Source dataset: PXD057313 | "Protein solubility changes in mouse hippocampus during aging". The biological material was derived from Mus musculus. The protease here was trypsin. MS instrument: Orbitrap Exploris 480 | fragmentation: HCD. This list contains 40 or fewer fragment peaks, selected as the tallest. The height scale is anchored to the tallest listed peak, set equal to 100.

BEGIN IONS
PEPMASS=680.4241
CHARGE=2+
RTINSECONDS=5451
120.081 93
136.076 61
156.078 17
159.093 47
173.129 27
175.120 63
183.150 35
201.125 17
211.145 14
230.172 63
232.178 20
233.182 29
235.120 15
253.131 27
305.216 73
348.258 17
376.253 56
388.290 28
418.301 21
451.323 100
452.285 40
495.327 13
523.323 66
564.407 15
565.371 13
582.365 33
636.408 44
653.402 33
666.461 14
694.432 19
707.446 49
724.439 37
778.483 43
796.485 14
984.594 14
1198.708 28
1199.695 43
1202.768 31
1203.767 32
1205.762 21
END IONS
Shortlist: {"[+304.2071]-AFIAAMK[+304.2071]": "99%"}
Mods: a TMTpro tag on the N-terminus and a TMTpro tag on K7 | Elemental formula: C51[13C]14H108N10[15N]4O14S | Calculated monoisotopic mass: 1358.8241 Da | Share of listed intensity explained: 47% | Cleavages seen: 6 of 6 | Measured neutral mass: 1358.834 Da | Order not shown by the fragments: none
Fragment assignments: F immonium at 120.081, tag ion at 305.216, a(1) at 348.258, b(1) at 376.253, y(1) at 451.323, a(2) at 495.327, b(2) at 523.323, y(2) at 582.365, b(3) at 636.408, y(3) at 653.402, b(4) at 707.446, y(4) at 724.439, b(5) at 778.483, y(6) at 984.594